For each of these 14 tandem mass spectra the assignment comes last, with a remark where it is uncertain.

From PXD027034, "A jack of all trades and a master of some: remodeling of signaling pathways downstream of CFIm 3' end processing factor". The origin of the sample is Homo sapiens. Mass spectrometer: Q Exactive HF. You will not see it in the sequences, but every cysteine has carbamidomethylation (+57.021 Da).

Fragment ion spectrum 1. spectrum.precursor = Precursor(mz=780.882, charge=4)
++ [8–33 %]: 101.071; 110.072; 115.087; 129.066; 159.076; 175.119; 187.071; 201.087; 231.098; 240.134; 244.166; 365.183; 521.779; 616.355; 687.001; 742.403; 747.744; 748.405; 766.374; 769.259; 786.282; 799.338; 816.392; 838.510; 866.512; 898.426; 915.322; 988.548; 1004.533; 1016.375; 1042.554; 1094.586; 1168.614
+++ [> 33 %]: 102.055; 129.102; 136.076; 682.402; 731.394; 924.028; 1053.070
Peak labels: nothing assigned
Call: no peptide assigned

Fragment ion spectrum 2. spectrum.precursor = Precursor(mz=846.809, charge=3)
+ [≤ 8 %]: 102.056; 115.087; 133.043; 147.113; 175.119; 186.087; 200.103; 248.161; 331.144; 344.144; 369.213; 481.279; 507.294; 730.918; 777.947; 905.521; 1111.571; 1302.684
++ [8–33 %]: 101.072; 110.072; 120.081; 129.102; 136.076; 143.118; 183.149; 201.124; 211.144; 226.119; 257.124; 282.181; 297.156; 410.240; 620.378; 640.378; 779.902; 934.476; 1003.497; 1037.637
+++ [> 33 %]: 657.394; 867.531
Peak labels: nothing assigned
Call: none found

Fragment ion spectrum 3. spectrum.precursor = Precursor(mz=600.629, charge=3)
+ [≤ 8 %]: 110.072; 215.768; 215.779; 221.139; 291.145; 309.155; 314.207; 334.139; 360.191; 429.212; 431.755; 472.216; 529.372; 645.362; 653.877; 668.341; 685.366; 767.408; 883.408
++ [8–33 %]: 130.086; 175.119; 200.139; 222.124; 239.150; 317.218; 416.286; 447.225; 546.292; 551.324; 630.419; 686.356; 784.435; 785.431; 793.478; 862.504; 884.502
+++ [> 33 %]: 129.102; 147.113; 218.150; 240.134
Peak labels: nothing assigned
Call: none found

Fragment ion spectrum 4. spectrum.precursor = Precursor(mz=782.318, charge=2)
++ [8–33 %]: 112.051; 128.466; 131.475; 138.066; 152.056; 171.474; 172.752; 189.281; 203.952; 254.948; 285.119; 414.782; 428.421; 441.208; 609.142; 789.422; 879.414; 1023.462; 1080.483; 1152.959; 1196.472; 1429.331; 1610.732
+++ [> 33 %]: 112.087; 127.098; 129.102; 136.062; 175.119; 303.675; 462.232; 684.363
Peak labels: nothing assigned
Call: unidentified

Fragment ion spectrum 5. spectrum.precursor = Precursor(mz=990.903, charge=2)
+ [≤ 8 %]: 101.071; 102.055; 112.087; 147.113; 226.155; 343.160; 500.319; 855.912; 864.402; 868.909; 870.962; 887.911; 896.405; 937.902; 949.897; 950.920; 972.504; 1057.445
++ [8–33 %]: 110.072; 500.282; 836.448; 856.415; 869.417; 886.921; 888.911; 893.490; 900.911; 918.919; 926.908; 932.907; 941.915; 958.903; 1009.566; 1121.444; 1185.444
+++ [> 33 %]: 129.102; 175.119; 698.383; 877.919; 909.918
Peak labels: nothing assigned
Call: none found

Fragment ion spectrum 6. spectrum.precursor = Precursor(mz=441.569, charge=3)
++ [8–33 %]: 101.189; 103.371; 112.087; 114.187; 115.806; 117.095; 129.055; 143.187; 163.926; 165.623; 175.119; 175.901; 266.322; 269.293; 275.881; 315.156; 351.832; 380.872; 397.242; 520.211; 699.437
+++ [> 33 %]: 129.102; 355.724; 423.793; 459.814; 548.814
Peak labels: nothing assigned
Call: unassigned

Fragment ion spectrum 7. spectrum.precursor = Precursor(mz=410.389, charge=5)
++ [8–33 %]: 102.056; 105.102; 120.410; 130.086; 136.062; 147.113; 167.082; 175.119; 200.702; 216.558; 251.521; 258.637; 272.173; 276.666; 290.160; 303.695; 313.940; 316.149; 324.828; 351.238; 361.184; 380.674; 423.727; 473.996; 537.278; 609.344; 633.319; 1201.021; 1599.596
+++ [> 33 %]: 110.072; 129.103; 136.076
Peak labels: nothing assigned
Call: no peptide assigned

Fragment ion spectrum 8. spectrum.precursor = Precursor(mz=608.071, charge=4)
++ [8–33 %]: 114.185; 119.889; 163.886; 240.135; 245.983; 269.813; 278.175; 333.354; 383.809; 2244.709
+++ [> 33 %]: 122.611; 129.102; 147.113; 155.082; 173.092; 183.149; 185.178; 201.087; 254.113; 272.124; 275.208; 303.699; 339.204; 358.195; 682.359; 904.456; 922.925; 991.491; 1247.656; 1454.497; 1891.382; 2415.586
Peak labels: nothing assigned
Call: unknown

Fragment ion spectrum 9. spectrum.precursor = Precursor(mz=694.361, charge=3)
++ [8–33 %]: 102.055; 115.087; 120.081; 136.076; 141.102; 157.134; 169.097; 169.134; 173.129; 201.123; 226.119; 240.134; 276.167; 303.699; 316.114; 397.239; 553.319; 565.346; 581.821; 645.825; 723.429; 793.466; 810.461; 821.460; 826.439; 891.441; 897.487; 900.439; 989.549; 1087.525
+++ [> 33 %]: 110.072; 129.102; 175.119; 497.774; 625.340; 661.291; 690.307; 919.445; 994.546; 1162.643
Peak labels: nothing assigned
Call: no confident match

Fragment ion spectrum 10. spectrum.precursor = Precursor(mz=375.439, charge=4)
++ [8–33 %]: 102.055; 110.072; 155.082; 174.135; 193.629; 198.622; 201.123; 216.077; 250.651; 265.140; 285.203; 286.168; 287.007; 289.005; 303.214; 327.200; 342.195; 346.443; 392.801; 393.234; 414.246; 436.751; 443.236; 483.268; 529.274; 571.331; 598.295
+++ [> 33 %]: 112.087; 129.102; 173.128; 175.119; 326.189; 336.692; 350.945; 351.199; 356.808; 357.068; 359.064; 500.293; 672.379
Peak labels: 303.214 y2; 285.203 b2; 414.246 b3; 529.274 b4; 265.140 b4++; 129.102 y1-H2O; 500.293 y4-H3PO4; 250.651 y4-H3PO4++; 571.331 y5-H3PO4; 286.168 y5-H3PO4++; 672.379 y6-H3PO4; 336.692 y6-H3PO4++; 393.234 y7-H3PO4++; 436.751 y8-H3PO4++; 198.622 b3-H2O++; 598.295 b5-H2O; 350.945 p-H3PO4++++; 102.055 imm. E; 112.087 imm. R-NH3; 351.199 p-H3PO4++++ M+1
Call: RKEDSLTAS(ph)QRK (prob. 0.98)

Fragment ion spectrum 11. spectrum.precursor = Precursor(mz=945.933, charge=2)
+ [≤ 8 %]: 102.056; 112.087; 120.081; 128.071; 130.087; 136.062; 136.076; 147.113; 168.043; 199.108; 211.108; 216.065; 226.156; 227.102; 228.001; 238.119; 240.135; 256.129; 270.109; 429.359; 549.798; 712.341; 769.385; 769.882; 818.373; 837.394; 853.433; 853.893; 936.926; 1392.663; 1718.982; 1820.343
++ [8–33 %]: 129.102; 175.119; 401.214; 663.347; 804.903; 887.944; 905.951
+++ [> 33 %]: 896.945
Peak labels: nothing assigned
Call: no confident match

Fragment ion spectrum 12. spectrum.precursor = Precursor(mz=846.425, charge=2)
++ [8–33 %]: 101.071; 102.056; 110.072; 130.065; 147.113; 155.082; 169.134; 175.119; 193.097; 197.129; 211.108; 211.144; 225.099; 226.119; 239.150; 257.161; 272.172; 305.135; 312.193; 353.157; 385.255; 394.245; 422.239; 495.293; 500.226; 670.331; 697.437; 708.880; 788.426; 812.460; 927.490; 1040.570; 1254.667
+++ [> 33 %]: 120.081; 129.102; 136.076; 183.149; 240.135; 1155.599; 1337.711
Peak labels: 175.119 y1; 272.172 y2; 385.255 y3; 697.437 y6; 812.460 y7; 927.490 y8; 1040.570 y9; 1155.599 y10; 1254.667 y11; 257.161 b2; 1337.711 y12-H3PO4; 239.150 b2-H2O; 240.135 b2-NH3; 101.071 a1
Call: QKT(ph)VDIDDAQILPR (prob. 0.99)

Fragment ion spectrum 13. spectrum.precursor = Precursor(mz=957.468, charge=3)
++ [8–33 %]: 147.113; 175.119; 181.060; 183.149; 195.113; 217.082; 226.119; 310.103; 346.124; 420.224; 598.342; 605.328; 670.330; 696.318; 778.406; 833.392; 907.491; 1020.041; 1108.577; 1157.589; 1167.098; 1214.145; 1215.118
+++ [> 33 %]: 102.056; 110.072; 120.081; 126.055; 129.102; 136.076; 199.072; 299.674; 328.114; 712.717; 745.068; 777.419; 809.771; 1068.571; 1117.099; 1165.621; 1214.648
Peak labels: nothing assigned
Call: unassigned

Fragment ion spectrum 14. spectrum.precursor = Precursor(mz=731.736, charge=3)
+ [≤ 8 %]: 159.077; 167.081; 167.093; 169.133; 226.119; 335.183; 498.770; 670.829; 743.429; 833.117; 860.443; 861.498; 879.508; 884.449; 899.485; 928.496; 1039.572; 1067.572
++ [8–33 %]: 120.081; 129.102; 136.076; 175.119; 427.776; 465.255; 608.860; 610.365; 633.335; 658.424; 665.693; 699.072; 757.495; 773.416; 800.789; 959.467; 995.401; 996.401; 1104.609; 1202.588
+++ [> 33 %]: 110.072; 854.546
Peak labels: nothing assigned
Call: none found